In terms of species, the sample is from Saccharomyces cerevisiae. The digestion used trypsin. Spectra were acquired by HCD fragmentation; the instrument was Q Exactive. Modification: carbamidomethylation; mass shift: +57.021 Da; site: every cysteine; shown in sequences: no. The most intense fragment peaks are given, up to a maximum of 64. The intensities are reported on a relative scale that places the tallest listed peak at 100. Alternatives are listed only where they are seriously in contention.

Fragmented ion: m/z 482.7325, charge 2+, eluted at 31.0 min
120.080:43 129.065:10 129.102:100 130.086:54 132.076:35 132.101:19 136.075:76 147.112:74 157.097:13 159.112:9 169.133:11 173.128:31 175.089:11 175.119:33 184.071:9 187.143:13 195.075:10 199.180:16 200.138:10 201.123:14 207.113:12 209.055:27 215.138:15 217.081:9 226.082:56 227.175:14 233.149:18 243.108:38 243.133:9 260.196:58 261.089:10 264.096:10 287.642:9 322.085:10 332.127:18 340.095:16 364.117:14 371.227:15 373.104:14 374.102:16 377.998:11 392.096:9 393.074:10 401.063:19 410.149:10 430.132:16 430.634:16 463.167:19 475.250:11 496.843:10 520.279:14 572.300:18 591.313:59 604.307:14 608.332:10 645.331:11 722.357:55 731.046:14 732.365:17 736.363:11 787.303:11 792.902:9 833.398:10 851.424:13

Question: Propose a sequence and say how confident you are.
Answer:
1) NQMAMEIK | 99%

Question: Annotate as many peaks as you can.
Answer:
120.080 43 ?
129.065 10 ?
129.102 100 y1-H2O
130.086 54 y1-NH3
132.076 35 ?
132.101 19 ?
136.075 76 ?
147.112 74 y1
157.097 13 ?
159.112 9 ?
169.133 11 ?
173.128 31 ?
175.089 11 ?
175.119 33 ?
184.071 9 ?
187.143 13 ?
195.075 10 ?
199.180 16 ?
200.138 10 ?
201.123 14 ?
207.113 12 ?
209.055 27 ?
215.138 15 ?
217.081 9 ?
226.082 56 b2-NH3
227.175 14 ?
233.149 18 ?
243.108 38 b2
243.133 9 ?
260.196 58 y2
261.089 10 ?
264.096 10 ?
287.642 9 ?
322.085 10 ?
332.127 18 int. AME
340.095 16 ?
364.117 14 ?
371.227 15 y3-H2O
373.104 14 ?
374.102 16 ?
377.998 11 ?
392.096 9 ?
393.074 10 ?
401.063 19 ?
410.149 10 ?
430.132 16 ?
430.634 16 ?
463.167 19 int. MAME
475.250 11 ?
496.843 10 ?
520.279 14 y4
572.300 18 ?
591.313 59 y5
604.307 14 ?
608.332 10 ?
645.331 11 ?
722.357 55 y6
731.046 14 ?
732.365 17 ?
736.363 11 ?
787.303 11 ?
792.902 9 ?
833.398 10 ?
851.424 13 ?

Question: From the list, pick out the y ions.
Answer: y1, y2, y4, y5 and y6.

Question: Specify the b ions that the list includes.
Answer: b2.

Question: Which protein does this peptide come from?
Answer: Delta(7)-sterol 5(6)-desaturase ERG3 (ERG3, P32353), residues 133 to 140.

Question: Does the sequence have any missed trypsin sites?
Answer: None present.